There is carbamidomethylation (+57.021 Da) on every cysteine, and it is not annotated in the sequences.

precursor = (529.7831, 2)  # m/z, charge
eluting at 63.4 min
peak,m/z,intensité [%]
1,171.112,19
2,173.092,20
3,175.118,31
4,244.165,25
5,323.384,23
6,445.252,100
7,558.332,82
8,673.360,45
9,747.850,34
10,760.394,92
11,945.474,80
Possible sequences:
#1 LGQSDLGVNR [99%]
Modified residues: none
Formula: C43H75N15O16
Precursor error: +0.0 ppm
Explained intensity: 81%
Cleavages seen: 7 of 9
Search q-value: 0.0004
Ions assigned: 171.11 = b_2; 175.12 = y_1; 445.25 = y_4; 558.33 = y_5; 673.36 = y_6; 760.39 = y_7; 945.47 = y_9

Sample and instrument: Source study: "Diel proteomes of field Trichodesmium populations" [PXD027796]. Proteins were digested with trypsin. Note that the instrument was Q Exactive HF.